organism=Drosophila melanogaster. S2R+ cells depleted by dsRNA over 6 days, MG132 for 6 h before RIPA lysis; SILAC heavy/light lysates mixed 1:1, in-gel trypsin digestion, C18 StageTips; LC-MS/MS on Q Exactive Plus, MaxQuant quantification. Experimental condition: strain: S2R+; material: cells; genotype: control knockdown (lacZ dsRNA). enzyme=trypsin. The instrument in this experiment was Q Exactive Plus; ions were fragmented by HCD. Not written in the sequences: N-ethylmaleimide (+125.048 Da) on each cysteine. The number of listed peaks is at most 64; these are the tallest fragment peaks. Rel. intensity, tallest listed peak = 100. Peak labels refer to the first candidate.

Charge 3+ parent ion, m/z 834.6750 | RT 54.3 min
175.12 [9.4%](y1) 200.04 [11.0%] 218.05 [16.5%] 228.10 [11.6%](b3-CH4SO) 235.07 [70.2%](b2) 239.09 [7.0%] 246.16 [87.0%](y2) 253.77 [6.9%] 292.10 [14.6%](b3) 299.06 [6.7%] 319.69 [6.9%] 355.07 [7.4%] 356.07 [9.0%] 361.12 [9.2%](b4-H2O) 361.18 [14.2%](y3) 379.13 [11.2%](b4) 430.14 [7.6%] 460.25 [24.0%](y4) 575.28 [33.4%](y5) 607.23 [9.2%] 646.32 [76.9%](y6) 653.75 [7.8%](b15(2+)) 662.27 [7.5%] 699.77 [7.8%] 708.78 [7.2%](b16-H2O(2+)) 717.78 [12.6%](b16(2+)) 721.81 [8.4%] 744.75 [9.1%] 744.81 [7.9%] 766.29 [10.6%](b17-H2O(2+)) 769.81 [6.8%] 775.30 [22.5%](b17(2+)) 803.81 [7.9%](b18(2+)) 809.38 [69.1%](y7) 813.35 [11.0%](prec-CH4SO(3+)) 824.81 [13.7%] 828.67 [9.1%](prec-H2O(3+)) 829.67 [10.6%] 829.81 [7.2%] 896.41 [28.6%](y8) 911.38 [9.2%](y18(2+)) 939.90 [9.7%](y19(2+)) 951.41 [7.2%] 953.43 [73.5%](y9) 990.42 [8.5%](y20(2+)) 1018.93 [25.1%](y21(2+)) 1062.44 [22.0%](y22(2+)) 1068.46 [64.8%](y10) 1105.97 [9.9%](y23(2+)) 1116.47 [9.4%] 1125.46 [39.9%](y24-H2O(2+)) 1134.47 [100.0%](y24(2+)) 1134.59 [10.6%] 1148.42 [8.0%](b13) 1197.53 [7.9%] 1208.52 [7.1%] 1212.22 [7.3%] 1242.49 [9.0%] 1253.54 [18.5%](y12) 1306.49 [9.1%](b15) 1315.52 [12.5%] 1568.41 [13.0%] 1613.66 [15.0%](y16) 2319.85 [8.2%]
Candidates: {"SM[+15.9949]GSSGTGHAGDSTGQDGSYADVDAR": 0.99}
Mods: oxidation on M2 | Elemental formula: C96H148N32O45S | Monoisotopic mass: 2500.9997 Da | Mass error: +1.4 ppm | Explained intensity: 79% | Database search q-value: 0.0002 | Protein: Hermes, isoform A (hrm, Q7JWI7) | Protein positions: 410-435 | Taxon: Drosophila melanogaster | Precursor neutral mass: 2501.003 Da